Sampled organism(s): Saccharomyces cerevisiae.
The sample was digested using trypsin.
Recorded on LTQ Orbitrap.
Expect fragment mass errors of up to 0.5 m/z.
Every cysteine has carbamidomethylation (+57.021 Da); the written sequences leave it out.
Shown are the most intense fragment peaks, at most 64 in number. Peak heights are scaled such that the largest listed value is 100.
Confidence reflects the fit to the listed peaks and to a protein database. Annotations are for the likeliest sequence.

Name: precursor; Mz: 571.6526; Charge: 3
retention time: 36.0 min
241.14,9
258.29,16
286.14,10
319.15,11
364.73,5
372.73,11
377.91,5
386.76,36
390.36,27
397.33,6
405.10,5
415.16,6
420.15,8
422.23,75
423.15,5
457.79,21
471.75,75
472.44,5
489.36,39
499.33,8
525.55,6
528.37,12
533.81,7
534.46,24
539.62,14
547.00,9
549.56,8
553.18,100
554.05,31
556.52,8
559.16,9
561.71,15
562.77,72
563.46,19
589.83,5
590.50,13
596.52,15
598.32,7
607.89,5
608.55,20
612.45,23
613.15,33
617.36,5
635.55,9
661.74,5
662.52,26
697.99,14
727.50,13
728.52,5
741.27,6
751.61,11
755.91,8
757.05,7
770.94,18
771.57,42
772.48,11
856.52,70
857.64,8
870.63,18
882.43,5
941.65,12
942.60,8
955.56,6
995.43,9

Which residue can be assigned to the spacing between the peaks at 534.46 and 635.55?
The peaks are 101.09 apart, matching threonine (T) with residue mass 101.05.

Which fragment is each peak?
608.55 → y6
771.57 → y7 +Y
870.63 → y8 +V
941.65 → y9 +A
534.46 → b4
635.55 → b5 +T
422.23 → b7(2+) +HA
553.18 → b9(2+) +VY
258.29 → b2-18
617.36 → b5-18
471.75 → y9(2+) or b8(2+)
590.50 → y11(2+) or y6-18

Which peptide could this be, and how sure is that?
R[Label:13C(6)]LEETHAVYLVASGR[Label:13C(6)]
Confidence: 0.99

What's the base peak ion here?
Ion b9(2+) is the peak at m/z 553.18: the first 9 residues (RLEETHAVY), charge 2+.

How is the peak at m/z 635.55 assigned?
The m/z 635.55 peak is b5, meaning the first 5 residues (RLEET), charge 1+.